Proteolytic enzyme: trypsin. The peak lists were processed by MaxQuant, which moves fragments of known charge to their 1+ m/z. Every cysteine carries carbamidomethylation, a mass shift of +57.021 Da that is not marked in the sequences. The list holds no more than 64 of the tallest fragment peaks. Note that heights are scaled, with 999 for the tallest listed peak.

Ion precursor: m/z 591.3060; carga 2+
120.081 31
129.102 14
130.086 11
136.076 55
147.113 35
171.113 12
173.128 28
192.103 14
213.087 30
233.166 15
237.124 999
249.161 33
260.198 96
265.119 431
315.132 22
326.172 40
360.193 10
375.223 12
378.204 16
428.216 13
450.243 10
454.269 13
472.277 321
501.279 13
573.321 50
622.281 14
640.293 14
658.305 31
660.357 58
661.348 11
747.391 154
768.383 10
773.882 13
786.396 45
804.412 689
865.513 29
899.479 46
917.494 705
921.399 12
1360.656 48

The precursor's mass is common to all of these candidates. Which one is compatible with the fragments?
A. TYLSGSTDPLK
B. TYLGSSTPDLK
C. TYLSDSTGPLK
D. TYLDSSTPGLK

The peptide is TYLGSSTPDLK (B). Matched b and y ions by option: 9 for A, 11 for B, 6 for C and 6 for D.

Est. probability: 99%
Assigned peaks:
| m/z | ion |
|---|---|
| 237.12 | a2 |
| 917.49 | y9 |
| 804.41 | y8 |
| 265.12 | b2 |
| 472.28 | y4 |
| 747.39 | y7 |
| 260.20 | y2 |
| 660.36 | y6 |
| 136.08 | Imm-Y |
| 573.32 | y5 |
| 899.48 | y9-H2O |
| 786.40 | y8-H2O |
| 326.17 | int PDL |
| 147.11 | y1 |
| 213.09 | int PD |
| 378.20 | b3 |
| 129.10 | y1-H2O |
| 454.27 | y4-H2O |
| 171.11 | int LG |
| 375.22 | y3 |
| 130.09 | y1-NH3 |
| 360.19 | b3-H2O |
| 450.24 | y9-H2O^2 |